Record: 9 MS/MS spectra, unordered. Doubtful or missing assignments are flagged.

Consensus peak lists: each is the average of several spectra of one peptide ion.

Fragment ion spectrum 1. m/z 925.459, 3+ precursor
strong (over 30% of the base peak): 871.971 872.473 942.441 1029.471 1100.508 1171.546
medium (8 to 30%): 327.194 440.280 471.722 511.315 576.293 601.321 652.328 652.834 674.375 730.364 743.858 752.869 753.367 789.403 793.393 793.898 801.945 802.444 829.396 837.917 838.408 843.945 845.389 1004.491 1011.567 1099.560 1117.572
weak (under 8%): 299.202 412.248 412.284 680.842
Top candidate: VGGLIAYDNTLWGGSVAASPDEPLSER (prob. 0.99)
Modifications: none
Calculated monoisotopic mass: 2773.3559 Da
Intensity explained: 59%
Backbone bonds with an ion: 14 of 26
Peak assignments: 942.44 is y(8) | 1029.47 is y(9) | 1100.51 is y(10) | 1171.55 is y(11) | 601.32 is y(5) | 1117.57 is b(11) | 674.38 is b(7) | 471.72 is y(8)++ | 730.36 is y(6) | 511.32 is b(6) | 440.28 is b(5) | 845.39 is y(7) | 789.40 is b(8) | 1099.56 is b(11)-H2O | 327.19 is b(4) | 1004.49 is b(10) | 412.28 is a(5) | 299.20 is a(4)

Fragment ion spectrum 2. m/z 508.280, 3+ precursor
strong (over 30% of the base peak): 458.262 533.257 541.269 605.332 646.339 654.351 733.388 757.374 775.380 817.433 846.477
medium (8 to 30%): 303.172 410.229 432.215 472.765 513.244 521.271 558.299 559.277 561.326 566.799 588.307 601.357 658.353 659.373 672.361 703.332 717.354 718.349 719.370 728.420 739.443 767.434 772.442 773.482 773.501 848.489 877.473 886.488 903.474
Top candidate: YVKPLFELTEQR (prob. 0.99)
Modifications: none
Calculated monoisotopic mass: 1521.8191 Da
Intensity explained: 32%
Backbone bonds with an ion: 7 of 11
Peak assignments: 533.26 is y(4) | 646.34 is y(5) | 757.37 is y(6)-H2O | 775.38 is y(6) | 601.36 is b(5) | 432.22 is y(3) | 877.47 is b(7) | 303.17 is y(2) | 566.80 is y(9)++

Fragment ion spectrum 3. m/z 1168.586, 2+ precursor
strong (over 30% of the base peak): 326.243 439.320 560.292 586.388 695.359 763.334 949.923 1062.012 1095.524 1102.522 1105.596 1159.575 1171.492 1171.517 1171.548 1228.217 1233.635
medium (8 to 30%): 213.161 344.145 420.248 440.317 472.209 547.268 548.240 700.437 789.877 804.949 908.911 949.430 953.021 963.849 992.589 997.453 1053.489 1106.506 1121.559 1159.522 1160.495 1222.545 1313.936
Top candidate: VIIIFNYQNQ(deam)PELTDEAAEK (prob. 0.40); else VIIIFNYQN(deam)QPELTDEAAEK (prob. 0.30); else VIIIFNYQ(deam)NQPELTDEAAEK (prob. 0.15)
The doubt is over which residue is modified.
Peak assignments for the first candidate: 1102.52 is y(10) | 1159.58 is precursor-H2O++ | 326.24 is b(3) | 586.39 is b(5) | 763.33 is y(7) | 949.92 is y(16)++ iso1 | 1105.60 is b(9) | 439.32 is b(4) | 700.44 is b(6) | 1053.49 is y(18)-H2O++ | 213.16 is b(2) | 547.27 is y(5) | 949.43 is y(16)++ | 997.45 is y(17)-NH3++

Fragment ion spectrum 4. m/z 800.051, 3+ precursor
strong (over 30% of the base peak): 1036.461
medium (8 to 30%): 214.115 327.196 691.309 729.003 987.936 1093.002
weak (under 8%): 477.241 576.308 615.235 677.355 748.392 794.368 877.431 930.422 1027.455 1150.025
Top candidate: VNLPN(deam)GDMVGHTGDIEATVVAC(cam)K (prob. 0.90)
Modifications: deamidation on N5 and carbamidomethylation on C22
Calculated monoisotopic mass: 2397.1304 Da
Intensity explained: 100%
Backbone bonds with an ion: 10 of 22
Peak assignments: 1036.46 is y(20)++ | 691.31 is y(20)+++ | 327.20 is b(3) | 729.00 is y(21)+++ | 214.12 is b(2) | 1093.00 is y(21)++ | 987.94 is y(19)++ | 794.37 is precursor-NH3+++ | 1027.46 is y(20)-H2O++ | 748.39 is y(7) | 877.43 is y(8) | 930.42 is y(18)++ | 477.24 is y(4) | 677.36 is y(6) | 1150.03 is y(22)++ | 576.31 is y(5) | 615.24 is int PN(deam)GDMV

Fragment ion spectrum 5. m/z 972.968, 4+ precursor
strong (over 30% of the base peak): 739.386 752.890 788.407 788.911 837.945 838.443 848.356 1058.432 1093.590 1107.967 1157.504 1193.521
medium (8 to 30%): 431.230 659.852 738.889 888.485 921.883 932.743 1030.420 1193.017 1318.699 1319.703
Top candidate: VLLHPSFGELPQWAVVGDTFPVGC(cam)AYDEC(cam)NVHFK (prob. 0.90)
Modifications: carbamidomethylation on C24 and carbamidomethylation on C29
Calculated monoisotopic mass: 3887.8440 Da
Intensity explained: 92%
Backbone bonds with an ion: 9 of 33
Peak assignments: 788.91 is b(14)++ iso1 | 1058.43 is y(18)++ | 788.41 is b(14)++ | 1093.59 is b(10) | 1107.97 is y(19)++ | 1193.52 is y(21)++ iso1 | 848.36 is y(14)++ | 752.89 is b(13)++ | 838.44 is b(15)++ iso1 | 1157.50 is y(20)++ | 837.95 is b(15)++ | 1193.02 is y(21)++ | 659.85 is b(12)++ | 921.88 is y(15)++ | 932.74 is y(24)+++ | 1030.42 is y(8)-H2O | 1319.70 is b(12) iso1 | 1318.70 is b(12) | 431.23 is y(3)

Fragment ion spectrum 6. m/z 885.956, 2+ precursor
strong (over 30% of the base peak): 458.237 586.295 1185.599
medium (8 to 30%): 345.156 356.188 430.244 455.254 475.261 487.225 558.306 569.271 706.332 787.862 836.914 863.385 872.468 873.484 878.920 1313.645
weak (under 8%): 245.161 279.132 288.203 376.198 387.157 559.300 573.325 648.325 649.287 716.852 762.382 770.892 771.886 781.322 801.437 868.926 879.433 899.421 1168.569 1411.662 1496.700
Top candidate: VMNLQPSEAEVGLDIR (prob. 0.99)
Modifications: none
Calculated monoisotopic mass: 1769.8982 Da
Intensity explained: 72%
Backbone bonds with an ion: 8 of 15
Peak assignments: 1185.60 is y(11) | 586.30 is b(5) | 458.24 is b(4) | 345.16 is b(3) | 430.24 is a(4) | 487.23 is int MNLQ | 356.19 is int NLQ | 872.47 is y(8) | 569.27 is b(5)-NH3 | 558.31 is a(5) | 873.48 is y(8) iso1 | 1313.65 is y(12) | 573.33 is y(5) | 762.38 is y(14)-NH3++ | 1168.57 is y(11)-NH3 | 559.30 is a(5) iso1 | 899.42 is b(8) | 801.44 is y(7) | 288.20 is y(2) | 648.33 is y(12)-H2O++ | 770.89 is y(14)++

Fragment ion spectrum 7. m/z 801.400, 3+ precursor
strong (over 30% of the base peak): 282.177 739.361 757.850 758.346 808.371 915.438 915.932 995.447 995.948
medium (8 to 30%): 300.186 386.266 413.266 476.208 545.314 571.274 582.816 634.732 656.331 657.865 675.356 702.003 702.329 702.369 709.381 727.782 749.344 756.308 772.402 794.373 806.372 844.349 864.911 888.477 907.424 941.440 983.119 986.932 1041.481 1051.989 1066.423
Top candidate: VSLIC(cam)TLTPASSNSEETHNTLK (prob. 0.90)
Modifications: carbamidomethylation on C5
Calculated monoisotopic mass: 2401.1795 Da
Intensity explained: 70%
Backbone bonds with an ion: 7 of 21
Peak assignments: 995.95 is y(18)++ iso1 | 758.35 is y(14)++ iso1 | 915.93 is y(17)++ iso1 | 995.45 is y(18)++ | 808.37 is y(15)++ | 757.85 is y(14)++ | 282.18 is b(3)-H2O | 739.36 is y(20)+++ | 915.44 is y(17)++ | 413.27 is b(4) | 476.21 is int C(cam)TLT | 656.33 is b(6)-H2O | 864.91 is y(16)++ | 749.34 is y(14)-NH3++ | 300.19 is b(3) | 888.48 is b(8) | 1051.99 is y(19)++ | 1041.48 is y(9)-NH3 | 986.93 is y(18)-NH3++

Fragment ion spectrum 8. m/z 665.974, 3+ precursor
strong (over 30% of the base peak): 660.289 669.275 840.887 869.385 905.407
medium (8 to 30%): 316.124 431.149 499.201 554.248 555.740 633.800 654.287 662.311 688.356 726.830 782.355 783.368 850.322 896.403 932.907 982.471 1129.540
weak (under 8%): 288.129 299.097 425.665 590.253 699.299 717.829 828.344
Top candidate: WEDIEGHFLSLDESYR (prob. 0.99)
Modifications: none
Calculated monoisotopic mass: 1994.9010 Da
Intensity explained: 83%
Backbone bonds with an ion: 12 of 15
Peak assignments: 660.29 is precursor-NH3+++ | 840.89 is y(14)++ | 869.39 is y(7) | 905.41 is y(15)++ | 669.28 is y(5) | 982.47 is y(8) | 783.37 is y(13)++ | 726.83 is y(12)++ | 782.36 is y(6) | 554.25 is y(4) | 1129.54 is y(9) | 662.31 is y(11)++ | 896.40 is y(15)-H2O++ | 316.12 is b(2) | 633.80 is y(10)++ | 431.15 is b(3) | 288.13 is a(2) | 717.83 is y(12)-H2O++

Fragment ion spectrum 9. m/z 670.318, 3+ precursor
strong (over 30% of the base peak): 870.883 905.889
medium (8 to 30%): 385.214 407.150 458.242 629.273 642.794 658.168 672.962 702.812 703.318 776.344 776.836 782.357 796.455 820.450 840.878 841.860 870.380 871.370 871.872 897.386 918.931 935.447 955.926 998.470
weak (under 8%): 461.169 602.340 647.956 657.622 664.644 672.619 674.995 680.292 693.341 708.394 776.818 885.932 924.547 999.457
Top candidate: VVAGMFFSGDGYC(cam)RPAFK (prob. 0.90)
Modifications: carbamidomethylation on C13
Calculated monoisotopic mass: 2007.9335 Da
Intensity explained: 62%
Backbone bonds with an ion: 7 of 17
Peak assignments: 905.89 is y(16)++ | 870.88 is y(15)++ iso1 | 776.34 is y(13)++ | 870.38 is y(15)++ | 871.87 is y(15)++ iso3 | 998.47 is y(8) | 458.24 is b(5) | 841.86 is y(14)++ | 629.27 is y(11)++ | 703.32 is y(12)++ iso1 | 871.37 is y(15)++ iso2 | 407.15 is int FSGD | 776.84 is y(13)++ iso1 | 897.39 is y(16)-NH3++ | 702.81 is y(12)++ | 999.46 is y(8) iso1

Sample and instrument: Source species: Zea mays. The spectra were recorded with CID fragmentation.